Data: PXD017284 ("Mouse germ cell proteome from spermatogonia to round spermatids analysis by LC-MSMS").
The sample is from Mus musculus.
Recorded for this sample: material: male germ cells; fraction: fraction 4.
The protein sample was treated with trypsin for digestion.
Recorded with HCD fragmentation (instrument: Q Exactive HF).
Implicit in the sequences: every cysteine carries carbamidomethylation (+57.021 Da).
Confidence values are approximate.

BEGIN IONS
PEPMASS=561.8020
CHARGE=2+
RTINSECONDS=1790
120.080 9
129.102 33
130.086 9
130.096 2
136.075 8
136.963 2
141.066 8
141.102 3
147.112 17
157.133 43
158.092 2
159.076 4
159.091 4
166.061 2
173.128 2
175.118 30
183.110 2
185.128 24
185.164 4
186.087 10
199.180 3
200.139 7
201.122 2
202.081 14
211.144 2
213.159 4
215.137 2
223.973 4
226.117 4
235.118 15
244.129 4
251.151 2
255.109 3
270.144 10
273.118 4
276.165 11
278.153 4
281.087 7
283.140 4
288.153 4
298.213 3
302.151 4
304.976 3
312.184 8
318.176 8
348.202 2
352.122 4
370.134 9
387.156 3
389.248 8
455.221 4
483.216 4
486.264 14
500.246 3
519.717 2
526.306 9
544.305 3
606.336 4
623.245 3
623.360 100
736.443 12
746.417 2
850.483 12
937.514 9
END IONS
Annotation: 623.360 y5; 175.118 y1; 235.118 int PH; 202.081 int SN; 850.483 y7; 736.443 y6; 276.165 y2; 186.087 b3; 370.134 b5-NH3; 526.306 y4; 937.514 y8; 141.066 int AS-H2O; 389.248 y3; 312.184 y5++; 483.216 b6-NH3; 159.076 int AS; 606.336 y5-NH3; 273.118 b4; 255.109 b4-H2O; 500.246 b6; 387.156 b5; 158.092 a3; 211.144 int LP; 348.202 int LPH; 251.151 int HL; 215.137 int LT
Proposed peptide: GGASNLPHLTR (confident, 99%)
Formula: C47H79N17O15 | Monoisotopic mass: 1121.5942 Da | Mass error: -4.2 ppm | Matched intensity: 52% | Bonds covered: 8 of 10 | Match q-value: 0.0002 | Residues whose order the peaks leave open: G1-A3